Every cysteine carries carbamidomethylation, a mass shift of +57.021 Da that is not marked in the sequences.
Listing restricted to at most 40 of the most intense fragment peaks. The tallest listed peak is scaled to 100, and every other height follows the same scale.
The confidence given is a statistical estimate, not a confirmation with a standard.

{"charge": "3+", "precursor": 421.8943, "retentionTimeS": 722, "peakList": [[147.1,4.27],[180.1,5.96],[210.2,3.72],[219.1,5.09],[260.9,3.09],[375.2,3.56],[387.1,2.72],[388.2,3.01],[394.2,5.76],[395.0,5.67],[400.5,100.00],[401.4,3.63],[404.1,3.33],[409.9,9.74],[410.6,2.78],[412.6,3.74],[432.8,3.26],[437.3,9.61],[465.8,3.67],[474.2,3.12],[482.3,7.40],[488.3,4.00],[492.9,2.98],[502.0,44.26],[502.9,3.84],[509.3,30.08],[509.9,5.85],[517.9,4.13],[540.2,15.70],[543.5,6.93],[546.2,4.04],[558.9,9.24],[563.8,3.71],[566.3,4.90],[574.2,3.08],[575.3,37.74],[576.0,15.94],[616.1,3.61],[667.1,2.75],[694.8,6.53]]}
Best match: M(+15.99)VSANKELVEK
How sure: good, 95%
Chemical formula: C53H94N14O19S | Intensity explained: 15% | Bonds covered: 6 of 10 | Source protein: Peptidoglycan hydrolase CwlO-like protein (C8U37_10364, A0A2T5IPG4) | Protein's organism: Trichococcus patagoniensis | Observed mass: 1262.661 Da | Order not fixed by the main ion series: A4-E7, V9-E10
Explained peaks: [(147.1, "y1"), (219.1, "a2"), (375.2, "y3"), (465.8, "y8^2+"), (488.3, "y4"), (509.3, "y9^2+"), (558.9, "y10^2+")]

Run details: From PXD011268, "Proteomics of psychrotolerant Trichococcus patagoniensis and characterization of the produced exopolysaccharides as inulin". The sample was sourced from Trichococcus patagoniensis. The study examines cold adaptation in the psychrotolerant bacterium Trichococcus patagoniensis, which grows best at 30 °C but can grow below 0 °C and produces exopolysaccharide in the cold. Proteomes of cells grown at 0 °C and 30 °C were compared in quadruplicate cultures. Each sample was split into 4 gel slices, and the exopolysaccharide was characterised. Recorded for this sample: strain: DSM 18806T; material: cells; treatment: growth at 0 °C; extract: French press lysate, in-gel tryptic digest; fraction: gel slice b. Digestion enzyme: trypsin. Peptides were fragmented with CID and the spectra were recorded on LTQ Orbitrap. MS2 resolution: low (0.5 m/z tolerance).